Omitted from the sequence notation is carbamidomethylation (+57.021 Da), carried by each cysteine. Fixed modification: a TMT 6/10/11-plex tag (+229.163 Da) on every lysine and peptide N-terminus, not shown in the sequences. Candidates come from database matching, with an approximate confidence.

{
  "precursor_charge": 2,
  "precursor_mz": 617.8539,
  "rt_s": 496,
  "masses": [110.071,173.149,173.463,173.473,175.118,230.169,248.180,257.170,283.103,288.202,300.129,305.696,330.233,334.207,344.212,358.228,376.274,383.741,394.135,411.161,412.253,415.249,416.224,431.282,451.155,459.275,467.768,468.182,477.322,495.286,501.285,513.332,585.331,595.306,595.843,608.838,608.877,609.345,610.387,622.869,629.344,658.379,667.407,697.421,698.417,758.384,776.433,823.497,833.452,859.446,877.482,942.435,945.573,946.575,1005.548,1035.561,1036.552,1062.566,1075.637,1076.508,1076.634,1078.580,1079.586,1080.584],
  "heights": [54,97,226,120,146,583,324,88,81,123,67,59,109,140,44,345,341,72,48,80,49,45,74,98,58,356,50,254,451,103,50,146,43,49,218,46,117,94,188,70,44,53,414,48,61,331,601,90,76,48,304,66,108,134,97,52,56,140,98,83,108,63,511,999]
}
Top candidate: QTPSDTK (0.85); something unlisted (0.15)
Mods: only the fixed ones
Molecular formula: C47[13C]8H93N11[15N]2O18
Theoretical neutral mass: 1233.6971 Da
Neutral mass: 1233.693 Da
Order not shown by the fragments: P3-D5
Interpreted peaks:
intact tag: 230.169
a1: 330.233
b1: 358.228
y1: 376.274
a2: 431.282
b2: 459.275
y2: 477.322
p-NH3++: 609.345
b5: 758.384
y5: 776.433
y6: 877.482

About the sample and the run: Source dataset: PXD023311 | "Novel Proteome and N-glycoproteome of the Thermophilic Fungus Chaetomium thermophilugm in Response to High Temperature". The sample was sourced from Thermochaetoides thermophila. Recorded for this sample: strain: CGMCC 3.17990; material: mycelium; medium: CCM medium; time: 3 days growth; temperature: 30, 50 and 55 °C mixed in one TMT set; fraction: 12. The proteins were cleaved with trypsin. Measured on Q Exactive Plus (HCD).